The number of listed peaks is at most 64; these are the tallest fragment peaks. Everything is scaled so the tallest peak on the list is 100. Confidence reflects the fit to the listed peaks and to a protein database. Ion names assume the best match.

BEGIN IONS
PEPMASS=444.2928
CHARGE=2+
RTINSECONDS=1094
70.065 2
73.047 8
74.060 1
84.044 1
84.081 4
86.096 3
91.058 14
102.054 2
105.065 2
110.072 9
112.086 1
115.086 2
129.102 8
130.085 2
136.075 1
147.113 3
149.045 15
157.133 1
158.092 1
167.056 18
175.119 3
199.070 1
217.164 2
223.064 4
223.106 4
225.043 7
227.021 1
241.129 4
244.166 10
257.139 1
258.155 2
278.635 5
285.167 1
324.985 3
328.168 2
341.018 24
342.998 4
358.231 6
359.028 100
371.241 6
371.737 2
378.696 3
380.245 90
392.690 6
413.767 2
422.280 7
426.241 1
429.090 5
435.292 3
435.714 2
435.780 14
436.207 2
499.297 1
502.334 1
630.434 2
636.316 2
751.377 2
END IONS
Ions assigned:
a_1	74.060
immonium K-NH3	84.081
immonium L/I	86.096
immonium R-NH3	112.086
y_1-H2O	129.102
y_1-NH3	130.085
y_1	147.113
b_2-NH3	241.129
b_2	258.155
b_6^2+	371.241
prec-H2O^2+	435.292
prec-NH3^2+	435.780
y_5	630.434
Peptide call: TRTLLRK
Confidence in the match: low, 50%
Neutral mass: 886.571 Da

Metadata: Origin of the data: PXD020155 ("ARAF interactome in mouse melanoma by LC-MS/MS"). The analysed material came from Mus musculus. The sample: strain: NRAS-mutated mouse melanoma cells; material: cultured melanoma cells; medium: HAM F-12 with 10% fetal bovine serum; extract: anti-ARAF immunoprecipitation, on-bead tryptic digest. Digested with trypsin. Precursors were fragmented using HCD; instrument: Q Exactive HF-X.